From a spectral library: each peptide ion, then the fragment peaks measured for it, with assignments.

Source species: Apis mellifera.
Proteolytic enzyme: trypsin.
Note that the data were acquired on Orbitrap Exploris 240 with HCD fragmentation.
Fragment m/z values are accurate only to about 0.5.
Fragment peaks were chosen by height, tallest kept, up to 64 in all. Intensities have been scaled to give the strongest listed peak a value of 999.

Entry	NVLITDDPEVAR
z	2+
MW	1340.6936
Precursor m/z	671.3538
m/z & Abund & label \\
571.4 & 999 & y(5) \\
186.3 & 774 & a(2) \\
214.2 & 541 & b(2) \\
327.3 & 328 & b(3) \\
902.5 & 304 & y(8) \\
572.4 & 260 & y(5) M+1 \\
199.3 & 187 &  \\
1015.6 & 181 & y(9) \\
1128.7 & 165 & y(10) \\
903.5 & 138 & y(8) M+1 \\
272.2 & 134 &  \\
686.4 & 121 & y(6) \\
1129.7 & 106 & y(10) M+1 \\
185.3 & 103 &  \\
244.2 & 100 &  \\
227.3 & 96 &  \\
175.2 & 94 & y(1) \\
1016.6 & 92 & y(9) M+1 \\
187.2 & 86 &  \\
169.2 & 81 &  \\
215.2 & 81 &  \\
328.3 & 77 &  \\
345.3 & 74 & y(3) \\
213.3 & 72 &  \\
843.5 & 66 &  \\
141.3 & 65 &  \\
801.5 & 60 & y(7) \\
385.3 & 57 &  \\
136.2 & 54 &  \\
358.2 & 52 &  \\
956.6 & 51 &  \\
310.2 & 50 & b(3)-NH3 \\
341.3 & 46 &  \\
730.4 & 45 &  \\
120.3 & 45 &  \\
357.3 & 43 &  \\
147.2 & 42 &  \\
554.4 & 41 & y(5)-NH3 \\
326.3 & 41 &  \\
299.3 & 40 & a(3) \\
226.2 & 39 &  \\
129.2 & 39 &  \\
171.2 & 39 &  \\
268.2 & 39 &  \\
228.2 & 38 &  \\
127.2 & 38 &  \\
143.2 & 37 &  \\
844.5 & 37 &  \\
282.2 & 37 &  \\
687.4 & 36 & y(6) M+1 \\
309.3 & 36 & b(3)-H2O \\
246.2 & 35 & y(2) \\
330.2 & 35 &  \\
957.6 & 33 &  \\
243.2 & 33 &  \\
201.2 & 31 &  \\
229.2 & 31 &  \\
200.3 & 31 &  \\
342.3 & 29 &  \\
173.2 & 29 &  \\
356.2 & 29 &  \\
130.2 & 28 &  \\
340.3 & 28 &  \\
355.2 & 28 &  \\
Estimated confidence: 99%